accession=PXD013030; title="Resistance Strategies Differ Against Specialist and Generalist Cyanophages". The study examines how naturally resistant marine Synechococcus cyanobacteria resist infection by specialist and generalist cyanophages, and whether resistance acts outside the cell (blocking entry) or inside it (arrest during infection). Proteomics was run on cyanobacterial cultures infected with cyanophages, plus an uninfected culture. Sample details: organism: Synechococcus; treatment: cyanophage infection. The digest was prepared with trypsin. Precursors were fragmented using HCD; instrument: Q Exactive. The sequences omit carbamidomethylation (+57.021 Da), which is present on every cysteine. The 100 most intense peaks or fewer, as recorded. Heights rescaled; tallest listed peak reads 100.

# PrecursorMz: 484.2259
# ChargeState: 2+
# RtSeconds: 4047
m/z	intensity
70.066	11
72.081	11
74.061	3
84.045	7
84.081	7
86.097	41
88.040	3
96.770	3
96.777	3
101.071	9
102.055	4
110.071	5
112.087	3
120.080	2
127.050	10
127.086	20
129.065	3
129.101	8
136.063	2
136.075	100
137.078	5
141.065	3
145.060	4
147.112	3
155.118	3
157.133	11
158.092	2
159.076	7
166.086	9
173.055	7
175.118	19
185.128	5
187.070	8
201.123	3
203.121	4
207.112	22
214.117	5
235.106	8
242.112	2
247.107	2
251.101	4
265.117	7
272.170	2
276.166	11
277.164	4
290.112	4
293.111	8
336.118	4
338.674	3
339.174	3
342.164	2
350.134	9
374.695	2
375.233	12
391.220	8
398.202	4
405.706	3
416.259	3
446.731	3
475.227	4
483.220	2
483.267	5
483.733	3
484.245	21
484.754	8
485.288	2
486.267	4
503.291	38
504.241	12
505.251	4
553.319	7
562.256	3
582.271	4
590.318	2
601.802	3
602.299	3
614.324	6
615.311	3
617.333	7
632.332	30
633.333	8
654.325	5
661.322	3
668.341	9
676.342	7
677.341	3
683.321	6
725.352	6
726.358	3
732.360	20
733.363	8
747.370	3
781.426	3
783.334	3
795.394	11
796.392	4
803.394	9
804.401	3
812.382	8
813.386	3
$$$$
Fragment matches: 175.118 is y1 +R | 276.166 is y2 +T | 375.233 is y3 +V | 503.291 is y4 +Q | 632.332 is y5 +E | 795.394 is y6 +Y | 398.202 is y6++ | 173.055 is b2 +GD | 336.118 is b3 +Y | 158.092 is y1-NH3 | 486.267 is y4-NH3 | 614.324 is y5-H2O | 615.311 is y5-NH3 | 145.060 is a2 | 72.081 is immonium V | 74.061 is immonium T | 84.045 is immonium E-H2O | 88.040 is immonium D | 101.071 is immonium Q | 102.055 is immonium E | 112.087 is immonium R-NH3 | 136.075 is immonium Y | 137.078 is immonium Y M+1 | 633.333 is y5 M+1 | 796.392 is y6 M+1
Best hit: GDYEQVTR (99%)
Modifications: none | Chemical formula: C40H62N12O16 | Calculated monoisotopic mass: 966.4407 Da | Precursor error: -3.5 ppm | Share of listed intensity explained: 40% | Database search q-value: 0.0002 | Order taken from the database: G1-D2
Probable second peptide in the scan: YADLSQNR (2+, m/z 483.73): 235.106 is b2 | 350.134 is b3 | 617.333 is y5 | 732.360 is y6 | 803.394 is y7